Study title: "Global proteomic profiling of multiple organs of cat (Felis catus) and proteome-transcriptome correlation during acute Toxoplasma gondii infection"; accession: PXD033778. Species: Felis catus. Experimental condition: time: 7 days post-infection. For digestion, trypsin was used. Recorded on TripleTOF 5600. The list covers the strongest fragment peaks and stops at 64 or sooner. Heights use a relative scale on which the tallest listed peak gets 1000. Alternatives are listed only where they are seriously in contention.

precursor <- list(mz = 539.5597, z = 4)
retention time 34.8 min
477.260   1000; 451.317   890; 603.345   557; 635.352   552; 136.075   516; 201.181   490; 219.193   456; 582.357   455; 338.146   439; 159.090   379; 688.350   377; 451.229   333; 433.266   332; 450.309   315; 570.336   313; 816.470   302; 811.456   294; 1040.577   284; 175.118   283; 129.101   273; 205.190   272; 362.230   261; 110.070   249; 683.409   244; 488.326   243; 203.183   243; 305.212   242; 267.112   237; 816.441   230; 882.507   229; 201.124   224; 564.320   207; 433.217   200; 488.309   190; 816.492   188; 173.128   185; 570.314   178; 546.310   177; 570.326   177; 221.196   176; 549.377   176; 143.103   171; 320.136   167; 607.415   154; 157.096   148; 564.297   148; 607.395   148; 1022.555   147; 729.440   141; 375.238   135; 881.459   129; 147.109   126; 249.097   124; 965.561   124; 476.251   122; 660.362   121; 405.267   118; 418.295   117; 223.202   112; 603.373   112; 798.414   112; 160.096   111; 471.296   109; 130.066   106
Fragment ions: Imm-H at 110.070 | y1 at 175.118 | tag ion at 305.212 | y3 at 375.238 | b1 at 433.266 | y4-NH3 at 471.296 | y4 at 488.326 | b2 at 570.326 | y5 at 603.345 | b3 at 683.409 | y8 at 816.470 | b5 at 882.507 | b6-H2O at 965.561 | b7-H2O at 1022.555 | b7 at 1040.577
Possible identities: {"(+304.21)-QHLQATGVSLGGVDLTVR": "99%"}
Matched intensity: 22%
Bonds covered: 10 of 17
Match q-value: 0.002
Protein match: Cullin family profile domain-containing protein (CUL3, A0ABI7YR21)